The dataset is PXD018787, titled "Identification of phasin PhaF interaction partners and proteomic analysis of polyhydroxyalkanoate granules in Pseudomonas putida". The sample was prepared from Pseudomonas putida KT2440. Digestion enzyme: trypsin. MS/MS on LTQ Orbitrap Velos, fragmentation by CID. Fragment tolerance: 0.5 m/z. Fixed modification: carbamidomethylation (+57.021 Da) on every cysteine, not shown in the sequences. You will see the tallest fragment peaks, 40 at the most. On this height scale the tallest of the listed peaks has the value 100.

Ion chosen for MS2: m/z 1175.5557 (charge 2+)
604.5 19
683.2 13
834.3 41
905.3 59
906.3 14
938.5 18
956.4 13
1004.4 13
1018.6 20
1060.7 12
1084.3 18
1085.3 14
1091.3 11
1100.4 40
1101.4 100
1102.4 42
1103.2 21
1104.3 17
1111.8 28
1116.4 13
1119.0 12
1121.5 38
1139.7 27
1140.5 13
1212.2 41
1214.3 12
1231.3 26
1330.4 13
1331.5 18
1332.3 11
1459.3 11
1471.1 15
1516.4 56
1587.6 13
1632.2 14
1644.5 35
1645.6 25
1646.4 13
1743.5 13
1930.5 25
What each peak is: 834.3 is y(8) or b(9), 905.3 is y(9), 906.3 is y(9) iso1, 956.4 is y(20)-H2O++, 1004.4 is y(10), 1084.3 is y(11)-NH3, 1085.3 is y(11)-NH3 iso1, 1101.4 is y(11), 1102.4 is y(11) iso1, 1121.5 is b(12), 1330.4 is y(13), 1459.3 is y(14), 1516.4 is y(15), 1587.6 is y(16), 1644.5 is y(17), 1645.6 is y(17) iso1, 1743.5 is y(18)
Possible peptides: {"SSFVSVVGAGETQPVADN[Deamidated]ATAEGR": "fairly confident"}
Elemental formula: C98H156N28O39; Calculated mass: 2349.1084 Da; Share of listed intensity explained: 54%; Backbone bonds with an ion: 10 of 23; From protein: OmpA family protein (PP_1121, Q88NT3); Location: 195-218; Taxon: Pseudomonas putida